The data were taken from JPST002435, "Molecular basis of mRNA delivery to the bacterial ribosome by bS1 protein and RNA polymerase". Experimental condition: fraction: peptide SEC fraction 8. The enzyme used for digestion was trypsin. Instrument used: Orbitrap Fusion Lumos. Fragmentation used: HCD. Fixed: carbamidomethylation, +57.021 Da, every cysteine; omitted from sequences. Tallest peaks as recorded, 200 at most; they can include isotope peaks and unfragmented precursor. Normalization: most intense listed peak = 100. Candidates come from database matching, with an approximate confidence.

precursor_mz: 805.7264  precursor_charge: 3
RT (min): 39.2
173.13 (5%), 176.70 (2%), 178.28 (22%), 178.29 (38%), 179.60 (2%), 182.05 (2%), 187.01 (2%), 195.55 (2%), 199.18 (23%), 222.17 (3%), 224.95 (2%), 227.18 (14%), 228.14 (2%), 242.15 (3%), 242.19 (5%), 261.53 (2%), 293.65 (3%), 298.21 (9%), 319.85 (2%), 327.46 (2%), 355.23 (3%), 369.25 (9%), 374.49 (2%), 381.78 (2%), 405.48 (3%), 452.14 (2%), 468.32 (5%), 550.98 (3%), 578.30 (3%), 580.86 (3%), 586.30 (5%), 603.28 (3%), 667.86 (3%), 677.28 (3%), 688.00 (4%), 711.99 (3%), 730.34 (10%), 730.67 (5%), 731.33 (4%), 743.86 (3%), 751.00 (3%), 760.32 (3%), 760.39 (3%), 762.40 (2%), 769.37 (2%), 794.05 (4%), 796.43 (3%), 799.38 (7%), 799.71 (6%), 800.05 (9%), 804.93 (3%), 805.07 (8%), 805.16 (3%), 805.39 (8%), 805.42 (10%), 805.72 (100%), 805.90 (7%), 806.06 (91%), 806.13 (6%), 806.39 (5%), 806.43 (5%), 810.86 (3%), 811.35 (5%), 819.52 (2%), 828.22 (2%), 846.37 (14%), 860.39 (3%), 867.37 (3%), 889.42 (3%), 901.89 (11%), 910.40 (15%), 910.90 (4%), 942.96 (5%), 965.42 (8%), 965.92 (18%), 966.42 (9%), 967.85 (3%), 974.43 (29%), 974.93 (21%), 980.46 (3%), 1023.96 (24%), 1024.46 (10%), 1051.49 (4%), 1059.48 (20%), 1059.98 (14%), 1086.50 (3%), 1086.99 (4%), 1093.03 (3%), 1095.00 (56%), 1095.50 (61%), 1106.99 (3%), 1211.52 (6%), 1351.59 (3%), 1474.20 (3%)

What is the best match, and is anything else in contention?
LIAAVQQATNGHCAICETMAQK (very strong)

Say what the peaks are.
prec^3 (805.72) | prec^3+i (806.06) | y20^2+i (1095.50) | y20^2 (1095.00) | y17^2 (974.43) | y18^2 (1023.96) | a2 (199.18) | y17^2+i (974.93) | y19^2 (1059.48) | y17-NH3^2 (965.92) | y16^2 (910.40) | y15^2 (846.37) | y19^2+i (1059.98) | b2 (227.18) | y16-NH3^2 (901.89) | y18^2+i (1024.46) | y20^3 (730.34) | b4 (369.25) | b3 (298.21) | y17-NH3^2+i (966.42) | y17-H2O^2 (965.42) | y10 (1211.52) | y20^3+i (730.67) | y14^2+i (811.35) | b5 (468.32) | prec^3+2i (806.39) | y9 (1051.49) | y16^2+i (910.90) | y7 (867.37) | internal IAAV (355.23) | y5 (578.30) | y14^2 (810.86) | y13^2 (760.32) | internal AAV (242.15) | y8 (980.46) | internal VQ (228.14)